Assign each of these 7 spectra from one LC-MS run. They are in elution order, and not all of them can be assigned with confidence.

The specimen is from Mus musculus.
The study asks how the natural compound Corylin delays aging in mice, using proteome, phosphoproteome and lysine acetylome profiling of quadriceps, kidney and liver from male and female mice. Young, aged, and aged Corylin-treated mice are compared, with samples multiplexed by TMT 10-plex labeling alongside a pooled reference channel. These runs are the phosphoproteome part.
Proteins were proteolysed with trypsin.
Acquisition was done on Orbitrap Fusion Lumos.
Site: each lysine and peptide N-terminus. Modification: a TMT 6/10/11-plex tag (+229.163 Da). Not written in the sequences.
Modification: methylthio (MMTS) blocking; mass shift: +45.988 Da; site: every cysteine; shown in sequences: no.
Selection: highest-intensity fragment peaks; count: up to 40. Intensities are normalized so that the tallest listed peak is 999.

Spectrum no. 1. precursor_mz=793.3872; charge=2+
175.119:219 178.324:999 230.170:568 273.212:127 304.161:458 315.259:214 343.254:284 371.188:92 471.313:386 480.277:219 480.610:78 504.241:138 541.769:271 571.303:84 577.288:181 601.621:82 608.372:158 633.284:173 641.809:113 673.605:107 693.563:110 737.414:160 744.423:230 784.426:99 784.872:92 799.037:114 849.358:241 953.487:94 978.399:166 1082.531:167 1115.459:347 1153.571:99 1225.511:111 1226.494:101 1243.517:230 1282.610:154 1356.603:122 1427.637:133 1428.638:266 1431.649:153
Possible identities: {"IQHESEEAEER": "75%", "another sequence or form": "25%"}
Ion assignments: 175.119 is y1+; 230.170 is whole tag; 304.161 is y2+; 315.259 is a1+; 343.254 is b1+; 471.313 is b2+; 504.241 is y4+; 541.769 is b7++; 577.288 is b8++; 608.372 is b3+; 633.284 is y5+; 641.809 is b9++; 737.414 is b4+; 784.872 is prec-NH3++; 849.358 is y7+; 953.487 is b6+; 978.399 is y8+; 1082.531 is b7+; 1115.459 is y9+; 1153.571 is b8+; 1225.511 is y10-H2O+; 1226.494 is y10-NH3+; 1243.517 is y10+; 1282.610 is b9+

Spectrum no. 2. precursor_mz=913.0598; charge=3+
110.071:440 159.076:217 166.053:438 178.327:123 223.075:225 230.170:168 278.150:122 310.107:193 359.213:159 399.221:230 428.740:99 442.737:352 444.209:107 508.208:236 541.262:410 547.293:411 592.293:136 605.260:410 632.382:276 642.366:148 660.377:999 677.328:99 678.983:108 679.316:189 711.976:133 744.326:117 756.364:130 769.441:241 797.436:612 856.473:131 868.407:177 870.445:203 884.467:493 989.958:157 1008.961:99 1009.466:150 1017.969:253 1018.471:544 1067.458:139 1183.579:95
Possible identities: {"ETSLHSPSN(+0.98)T(+79.97)SASHSQGGGPPTSGM(+15.99)": "90%"}
Chemical formula: C104[13C]4H171N31[15N]O47PS; Monoisotopic mass: 2736.1537 Da
Ion assignments: 110.071 is H immonium; 159.076 is y2-CH4SO+; 166.053 is y1+; 223.075 is y2+; 230.170 is whole tag; 310.107 is y3+; 359.213 is b1+; 399.221 is b5++; 442.737 is b6++; 444.209 is y5-CH4SO+; 508.208 is y5+; 541.262 is y6-CH4SO+; 547.293 is b3+; 592.293 is b9++; 605.260 is y6+; 632.382 is a4+; 642.366 is b4-H2O+; 660.377 is b4+; 677.328 is b11-H3PO4++; 756.364 is b13-H3PO4++; 769.441 is a5+; 797.436 is b5+; 856.473 is a6+; 868.407 is b15-H3PO4++; 884.467 is b6+; 1017.969 is b19-H3PO4++; 1018.471 is b19-H3PO4++ isotope; 1183.579 is b9+

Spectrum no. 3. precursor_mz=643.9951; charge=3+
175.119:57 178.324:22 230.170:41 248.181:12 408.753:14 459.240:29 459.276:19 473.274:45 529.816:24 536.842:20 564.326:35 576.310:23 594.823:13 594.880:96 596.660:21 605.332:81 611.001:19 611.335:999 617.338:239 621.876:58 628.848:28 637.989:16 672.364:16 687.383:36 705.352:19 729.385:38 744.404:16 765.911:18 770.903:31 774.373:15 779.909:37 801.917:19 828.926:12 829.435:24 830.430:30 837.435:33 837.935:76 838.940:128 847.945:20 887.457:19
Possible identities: {"N(+0.98)NKELS(+79.97)ESNTVR": "70%", "NN(+0.98)KELS(+79.97)ESNTVR": "20%"}
Ion assignments for the leading candidate: 175.119 is y1+; 230.170 is whole tag; 408.753 is b3++; 459.240 is b2+; 473.274 is b4++; 529.816 is b5++; 564.326 is b6-H3PO4++; 576.310 is y5+; 611.335 is prec-H3PO4+++; 628.848 is b7-H3PO4++; 637.989 is prec-H2O+++; 672.364 is b8-H3PO4++; 687.383 is y10-H3PO4++; 705.352 is y6+; 729.385 is b9-H3PO4++; 744.404 is y11-H3PO4++; 774.373 is y7-H3PO4+; 779.909 is b10-H3PO4++; 829.435 is b11-H3PO4++; 887.457 is y8-H3PO4+

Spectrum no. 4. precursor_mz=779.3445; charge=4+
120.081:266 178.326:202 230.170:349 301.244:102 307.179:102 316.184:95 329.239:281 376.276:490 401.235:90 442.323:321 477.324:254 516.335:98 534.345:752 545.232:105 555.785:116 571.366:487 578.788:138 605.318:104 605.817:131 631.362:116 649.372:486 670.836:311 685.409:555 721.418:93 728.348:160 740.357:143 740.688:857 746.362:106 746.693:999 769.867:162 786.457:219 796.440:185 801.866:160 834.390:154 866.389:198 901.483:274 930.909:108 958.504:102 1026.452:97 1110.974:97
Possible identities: {"VIENTDGS(+79.97)EEEM(+15.99)DARDSDFN(+0.98)GTK": "90%"}
Chemical formula: C118[13C]8H199N30[15N]2O55PS; Monoisotopic mass: 3113.3426 Da
Ion assignments: 120.081 is F immonium; 230.170 is whole tag; 301.244 is a1+; 316.184 is y4-H2O++; 329.239 is b1+; 376.276 is y1+; 442.323 is b2+; 477.324 is y2+; 516.335 is y3-H2O+; 534.345 is y3+; 571.366 is b3+; 631.362 is y4-H2O+; 649.372 is y4+; 670.836 is y10++; 685.409 is b4+; 728.348 is y11++; 769.867 is y12-CH4SO++; 786.457 is b5+; 796.440 is y5+; 801.866 is y12++; 834.390 is y13-CH4SO++; 866.389 is y13++; 901.483 is b6+; 930.909 is y14++; 958.504 is b7+; 1110.974 is b18-H3PO4++

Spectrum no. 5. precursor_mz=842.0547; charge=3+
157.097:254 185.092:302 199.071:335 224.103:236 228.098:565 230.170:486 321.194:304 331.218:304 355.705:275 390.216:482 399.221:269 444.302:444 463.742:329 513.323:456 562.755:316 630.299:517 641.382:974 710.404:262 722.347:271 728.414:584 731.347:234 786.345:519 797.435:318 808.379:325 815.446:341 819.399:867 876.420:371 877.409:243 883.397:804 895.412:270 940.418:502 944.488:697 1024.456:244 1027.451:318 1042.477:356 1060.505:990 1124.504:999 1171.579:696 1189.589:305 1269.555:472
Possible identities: {"TLS(+79.97)QSSESGTLPSGPPGHTM(+15.99)EV": "70%", "TLS(+79.97)QSSESGTLPSGPP(+15.99)GHTMEV": "20%"}
Ion assignments for the leading candidate: 157.097 is int PS-CO; 185.092 is int PS; 230.170 is whole tag; 331.218 is b1+; 399.221 is int TLPS; 444.302 is b2+; 513.323 is b3-H3PO4+; 562.755 is y11++; 641.382 is b4-H3PO4+; 722.347 is y7-CH4SO+; 728.414 is b5-H3PO4+; 786.345 is y7+; 808.379 is b5-H2O+; 815.446 is b6-H3PO4+; 819.399 is y8-CH4SO+; 876.420 is y9-CH4SO+; 883.397 is y8+; 895.412 is b6-H2O+; 940.418 is y9+; 944.488 is b7-H3PO4+; 1024.456 is b7-H2O+; 1027.451 is y10+; 1060.505 is y11-CH4SO+; 1124.504 is y11+; 1189.589 is b10-H3PO4+; 1269.555 is b10-H2O+

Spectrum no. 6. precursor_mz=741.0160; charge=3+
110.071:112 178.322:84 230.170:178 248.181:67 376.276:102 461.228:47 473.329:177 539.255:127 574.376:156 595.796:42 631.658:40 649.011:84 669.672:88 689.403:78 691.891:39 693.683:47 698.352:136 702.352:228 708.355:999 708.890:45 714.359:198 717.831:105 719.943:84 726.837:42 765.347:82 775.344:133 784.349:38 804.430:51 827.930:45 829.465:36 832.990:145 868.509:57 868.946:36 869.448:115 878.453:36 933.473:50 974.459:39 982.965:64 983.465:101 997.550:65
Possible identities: {"CTLGDRSS(+79.97)LENDTPK isolated at M+1": "45%", "CTLGDRS(+79.97)SLENDTPK isolated at M+1": "25%", "another sequence or form": "30%"}
Ion assignments for the leading candidate: 230.170 is whole tag; 376.276 is y1+; 461.228 is b6++; 473.329 is y2+; 539.255 is b8-H3PO4++; 574.376 is y3+; 595.796 is b9-H3PO4++; 689.403 is y4+; 765.347 is b5+

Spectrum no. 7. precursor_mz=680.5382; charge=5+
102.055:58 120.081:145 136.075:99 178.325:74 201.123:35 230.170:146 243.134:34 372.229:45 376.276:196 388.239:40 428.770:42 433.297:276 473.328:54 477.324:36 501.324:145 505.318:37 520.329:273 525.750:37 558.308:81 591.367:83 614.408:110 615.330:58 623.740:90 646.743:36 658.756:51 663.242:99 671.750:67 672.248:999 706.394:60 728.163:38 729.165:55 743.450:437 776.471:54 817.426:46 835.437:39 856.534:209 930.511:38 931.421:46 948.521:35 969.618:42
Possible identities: {"SAILEILSSTVEDSGQYNCYIEN(+0.98)ASGK isolated at M+2": "90%"}
Chemical formula: C140[13C]8H236N32[15N]2O52S2; Monoisotopic mass: 3395.6518 Da
Ion assignments: 102.055 is E immonium; 136.075 is Y immonium; 201.123 is int LS; 230.170 is whole tag; 243.134 is int LE; 376.276 is y1+; 388.239 is b2+; 433.297 is y2+; 473.328 is a3+; 501.324 is b3+; 520.329 is y3+; 591.367 is y4+; 614.408 is b4+; 706.394 is y5+; 743.450 is b5+; 817.426 is y6-H2O+; 835.437 is y6+; 856.534 is b6+; 930.511 is y7-H2O+; 948.521 is y7+; 969.618 is b7+